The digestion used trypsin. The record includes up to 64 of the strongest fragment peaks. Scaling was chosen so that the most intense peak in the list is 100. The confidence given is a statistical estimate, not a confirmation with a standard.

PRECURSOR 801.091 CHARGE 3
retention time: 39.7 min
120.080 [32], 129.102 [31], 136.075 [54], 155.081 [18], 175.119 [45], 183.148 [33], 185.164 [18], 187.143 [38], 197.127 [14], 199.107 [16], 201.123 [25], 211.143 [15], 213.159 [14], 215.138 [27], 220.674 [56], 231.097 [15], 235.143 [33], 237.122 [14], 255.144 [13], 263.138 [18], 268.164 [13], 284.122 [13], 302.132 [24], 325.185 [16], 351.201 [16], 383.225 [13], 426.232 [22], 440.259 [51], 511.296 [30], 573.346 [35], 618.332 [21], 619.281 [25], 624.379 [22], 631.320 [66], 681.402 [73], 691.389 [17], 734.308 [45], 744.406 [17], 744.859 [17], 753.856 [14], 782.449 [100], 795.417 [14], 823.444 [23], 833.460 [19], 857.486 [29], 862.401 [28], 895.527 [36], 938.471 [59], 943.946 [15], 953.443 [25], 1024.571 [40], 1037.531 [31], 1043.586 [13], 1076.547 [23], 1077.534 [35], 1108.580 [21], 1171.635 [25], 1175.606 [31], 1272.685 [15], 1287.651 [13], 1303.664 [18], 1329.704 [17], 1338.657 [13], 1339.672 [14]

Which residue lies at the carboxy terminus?
R = arginine.

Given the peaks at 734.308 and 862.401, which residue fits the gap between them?
Peak-to-peak difference 128.093; matches lysine (K), residue mass 128.095.

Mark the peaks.
175.119 y_1, 440.259 y_4, 511.296 y_5, 624.379 y_6, 681.402 y_7, 782.449 y_8, 895.527 y_9, 1024.571 y_10, 1171.635 y_11, 1272.685 y_12, 1329.704 y_13, 619.281 b_5, 734.308 b_6, 862.401 b_7, 753.856 b_13^2, 255.144 y_2-NH3, 744.859 b_13-H2O^2, 795.417 precursor-NH3^3, 268.164 internal-PLG, 120.080 Imm-F

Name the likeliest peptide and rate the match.
* EFARDN[+0.9840]KPLGTFELTGIAPAPR - high, 98%

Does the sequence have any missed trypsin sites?
1, located after R4.

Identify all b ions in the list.
b5, b6, b7 and b13.